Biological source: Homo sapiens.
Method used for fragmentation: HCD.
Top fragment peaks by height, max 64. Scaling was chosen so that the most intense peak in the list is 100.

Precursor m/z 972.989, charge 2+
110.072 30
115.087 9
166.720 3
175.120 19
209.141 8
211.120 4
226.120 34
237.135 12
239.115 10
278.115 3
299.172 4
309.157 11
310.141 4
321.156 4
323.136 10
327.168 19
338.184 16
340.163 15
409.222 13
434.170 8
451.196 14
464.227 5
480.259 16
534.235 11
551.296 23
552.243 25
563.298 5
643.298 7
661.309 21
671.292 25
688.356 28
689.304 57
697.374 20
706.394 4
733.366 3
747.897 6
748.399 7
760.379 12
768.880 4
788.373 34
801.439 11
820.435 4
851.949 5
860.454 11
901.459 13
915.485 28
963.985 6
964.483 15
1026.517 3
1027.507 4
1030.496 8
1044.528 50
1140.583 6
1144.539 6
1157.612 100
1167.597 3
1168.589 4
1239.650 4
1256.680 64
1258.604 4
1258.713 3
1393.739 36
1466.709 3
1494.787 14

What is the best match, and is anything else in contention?
[Gln->pyro-Glu]-QNPQTHVIENLHAAAYR (confidence 99%)

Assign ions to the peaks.
110.072 imm H; 175.120 y1; 209.141 internal HV-CO; 211.120 internal TH-CO; 226.120 internal PQ; 237.135 internal HV; 239.115 internal TH; 309.157 internal PQT-H2O; 321.156 y2-NH3; 323.136 b3; 327.168 internal PQT; 338.184 y2; 340.163 internal NPQ; 409.222 y3; 434.170 b4-NH3; 451.196 b4; 464.227 internal PQTH; 480.259 y4; 534.235 b5-H2O; 551.296 y5; 552.243 b5; 563.298 internal PQTHV; 661.309 a6; 671.292 b6-H2O; 688.356 y6; 689.304 b6; 697.374 y12++; 733.366 b13++; 747.897 y13++; 748.399 y13++ iso1; 760.379 b14-NH3++; 768.880 b14++; 788.373 b7; 801.439 y7; 860.454 y15++; 901.459 b8; 915.485 y8; 963.985 p-H2O++; 964.483 p-NH3++; 1026.517 y9-H2O; 1027.507 y9-NH3; 1030.496 b9; 1044.528 y9; 1140.583 y10-NH3; 1144.539 b10; 1157.612 y10; 1239.650 y11-NH3; 1256.680 y11; 1393.739 y12; 1494.787 y13

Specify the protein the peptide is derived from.
Cytochrome b-c1 complex subunit 2, mitochondrial (UQCRC2, P22695), residues 167 to 183.

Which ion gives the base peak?
Assignment for m/z 1157.612: y10, i.e. the last 10 residues (IENLHAAAYR), charge 1+.

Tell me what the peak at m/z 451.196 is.
Peak m/z 451.196 -> b4: the first 4 residues (QNPQ), charge 1+.

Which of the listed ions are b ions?
b3, b4, b5, b6, b7, b8, b9, b10, b13 and b14.